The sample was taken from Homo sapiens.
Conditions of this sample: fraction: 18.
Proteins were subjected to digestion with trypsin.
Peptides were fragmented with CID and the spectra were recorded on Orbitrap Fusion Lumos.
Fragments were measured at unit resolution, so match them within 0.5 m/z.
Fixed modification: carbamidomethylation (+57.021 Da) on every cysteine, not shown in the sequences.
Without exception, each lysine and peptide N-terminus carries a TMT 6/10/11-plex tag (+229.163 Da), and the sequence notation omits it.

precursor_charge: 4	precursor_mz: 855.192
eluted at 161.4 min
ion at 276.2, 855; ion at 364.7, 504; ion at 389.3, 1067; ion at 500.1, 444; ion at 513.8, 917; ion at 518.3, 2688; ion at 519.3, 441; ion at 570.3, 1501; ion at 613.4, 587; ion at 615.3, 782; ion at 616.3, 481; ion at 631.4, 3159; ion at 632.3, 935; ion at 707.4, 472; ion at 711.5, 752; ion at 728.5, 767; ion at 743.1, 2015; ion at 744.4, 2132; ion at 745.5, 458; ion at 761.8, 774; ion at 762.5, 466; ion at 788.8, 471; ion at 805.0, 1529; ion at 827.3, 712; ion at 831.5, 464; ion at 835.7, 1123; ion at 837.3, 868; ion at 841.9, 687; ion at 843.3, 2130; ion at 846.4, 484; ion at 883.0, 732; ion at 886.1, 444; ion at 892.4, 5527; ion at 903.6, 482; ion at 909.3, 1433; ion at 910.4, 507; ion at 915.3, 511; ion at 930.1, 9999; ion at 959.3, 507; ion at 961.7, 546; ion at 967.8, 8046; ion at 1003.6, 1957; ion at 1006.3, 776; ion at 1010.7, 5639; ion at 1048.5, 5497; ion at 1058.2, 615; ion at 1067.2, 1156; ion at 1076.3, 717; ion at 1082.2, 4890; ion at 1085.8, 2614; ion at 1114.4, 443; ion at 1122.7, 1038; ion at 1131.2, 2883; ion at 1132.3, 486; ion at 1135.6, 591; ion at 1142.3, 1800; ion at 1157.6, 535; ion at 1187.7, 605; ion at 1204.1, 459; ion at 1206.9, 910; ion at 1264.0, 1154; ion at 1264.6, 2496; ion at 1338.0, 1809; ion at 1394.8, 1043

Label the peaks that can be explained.
m/z 276.2: y2 +TR
m/z 389.3: y3 +L
m/z 518.3: y4 +E
m/z 631.4: y5 +L
m/z 744.4: y6 +L
m/z 1135.6: y9 +EDF
m/z 903.6: y15(2+)
m/z 967.8: y16(2+) +Q
m/z 1067.2: y18(2+) +QA
m/z 1131.2: y19(2+) +Q
m/z 1187.7: y20(2+) +L
m/z 615.3: b3 +EQQ
m/z 728.5: b4 +L
m/z 1157.6: b8
m/z 743.1: b11(2+) +QQA
m/z 835.7: b13(2+) +QG
m/z 909.3: b14(2+) +F
m/z 1085.8: b17(2+) +HSE
m/z 1142.3: b18(2+) +I
m/z 1206.9: b19(2+) +E
m/z 1264.0: b20(2+) +D
m/z 1338.0: b21(2+) +F
m/z 613.4: y5-H2O
m/z 1058.2: y18-H2O(2+)
m/z 711.5: b4-NH3
m/z 519.3: y4 iso1
m/z 632.3: y5 iso1
m/z 745.5: y6 iso1

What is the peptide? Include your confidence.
{"EQQLQSTLQQAQGFHSEIEDFLLELTR": 0.99}

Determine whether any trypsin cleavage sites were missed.
No.